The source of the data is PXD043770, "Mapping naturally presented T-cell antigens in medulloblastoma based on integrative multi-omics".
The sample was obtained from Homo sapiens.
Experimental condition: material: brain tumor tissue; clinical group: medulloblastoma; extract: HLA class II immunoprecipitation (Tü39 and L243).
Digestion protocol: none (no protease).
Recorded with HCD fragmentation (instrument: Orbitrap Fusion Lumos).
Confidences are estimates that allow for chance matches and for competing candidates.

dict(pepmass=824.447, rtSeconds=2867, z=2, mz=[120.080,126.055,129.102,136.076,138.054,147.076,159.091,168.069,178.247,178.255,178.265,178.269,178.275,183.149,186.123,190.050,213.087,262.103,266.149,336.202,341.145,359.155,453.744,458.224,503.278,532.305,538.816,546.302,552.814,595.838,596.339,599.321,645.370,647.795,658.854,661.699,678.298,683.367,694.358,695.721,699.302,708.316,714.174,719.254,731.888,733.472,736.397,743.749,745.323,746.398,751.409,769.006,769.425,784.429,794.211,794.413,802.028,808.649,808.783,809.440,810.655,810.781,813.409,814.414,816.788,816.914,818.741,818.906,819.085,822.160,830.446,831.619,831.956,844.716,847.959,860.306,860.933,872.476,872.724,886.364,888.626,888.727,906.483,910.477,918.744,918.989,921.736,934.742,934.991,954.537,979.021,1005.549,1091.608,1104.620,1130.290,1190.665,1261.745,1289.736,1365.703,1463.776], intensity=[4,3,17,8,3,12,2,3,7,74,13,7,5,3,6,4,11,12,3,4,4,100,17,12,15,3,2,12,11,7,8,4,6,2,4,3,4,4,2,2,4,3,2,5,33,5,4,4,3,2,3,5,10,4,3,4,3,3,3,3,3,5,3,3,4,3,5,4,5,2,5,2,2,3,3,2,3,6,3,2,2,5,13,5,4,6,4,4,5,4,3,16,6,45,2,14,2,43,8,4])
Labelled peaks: 147.076 = y1 +Q | 262.103 = y2 +D | 359.155 = y3 +P | 458.224 = y4 +V | 1365.703 = y12 | 683.367 = y12++ | 731.888 = y13++ +P | 186.123 = b2 +GK | 784.429 = b7 | 954.537 = b9 +AV | 546.302 = b10++ +H | 1190.665 = b11 +V | 595.838 = b11++ | 1289.736 = b12 +V | 645.370 = b12++ | 751.409 = b14++ +PD | 341.145 = y3-H2O | 266.149 = b3-NH3 | 1261.745 = a12 | 336.202 = internal-VHV | 599.321 = internal-PPQYI | 136.076 = imm(Y) | 596.339 = b11++ iso1
Assignment: GKPPQYIAVHVVPDQ, near certain, 98%
PTMs: none; Source protein: Macrophage migration inhibitory factor (MIF, P14174); Order not shown by the fragments: G1-K2, P4-I7, A8-V9